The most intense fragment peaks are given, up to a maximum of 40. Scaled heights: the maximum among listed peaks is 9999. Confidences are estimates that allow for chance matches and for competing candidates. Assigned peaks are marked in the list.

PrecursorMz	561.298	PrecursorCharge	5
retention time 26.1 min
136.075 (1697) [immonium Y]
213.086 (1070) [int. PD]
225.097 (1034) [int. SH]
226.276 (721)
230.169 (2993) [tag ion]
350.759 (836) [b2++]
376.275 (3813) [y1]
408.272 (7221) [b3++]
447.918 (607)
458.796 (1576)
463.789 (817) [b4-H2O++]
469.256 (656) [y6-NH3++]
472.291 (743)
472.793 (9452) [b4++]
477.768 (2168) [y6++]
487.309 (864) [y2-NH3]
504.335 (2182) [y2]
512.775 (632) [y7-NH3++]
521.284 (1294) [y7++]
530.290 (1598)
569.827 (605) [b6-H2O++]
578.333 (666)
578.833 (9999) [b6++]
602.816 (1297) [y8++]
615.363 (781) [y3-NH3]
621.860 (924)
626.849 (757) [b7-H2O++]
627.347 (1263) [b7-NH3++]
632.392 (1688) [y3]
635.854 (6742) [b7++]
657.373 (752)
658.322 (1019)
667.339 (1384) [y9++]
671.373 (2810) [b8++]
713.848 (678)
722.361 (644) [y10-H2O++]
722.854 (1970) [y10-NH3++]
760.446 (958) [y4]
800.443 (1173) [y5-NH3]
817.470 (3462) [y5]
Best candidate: [+229.1629]-IK[+229.1629]DEPDNAQEYSHGQQQK[+229.1629]
Probability: 0.99
Matched intensity: 89%
Backbone bonds with an ion: 15 of 17
From protein: Zinc finger MYM-type protein 4 (ZMYM4, Q5VZL5)
Position in protein: 272-289

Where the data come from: Species of origin: Homo sapiens. Conditions of this sample: strain: SaOS-2; material: osteosarcoma cells; tmt mix: MST4 overexpression and empty vector control, three replicates each. The protease used was trypsin. The fragmentation method was HCD, and the measurements were made on Orbitrap Fusion.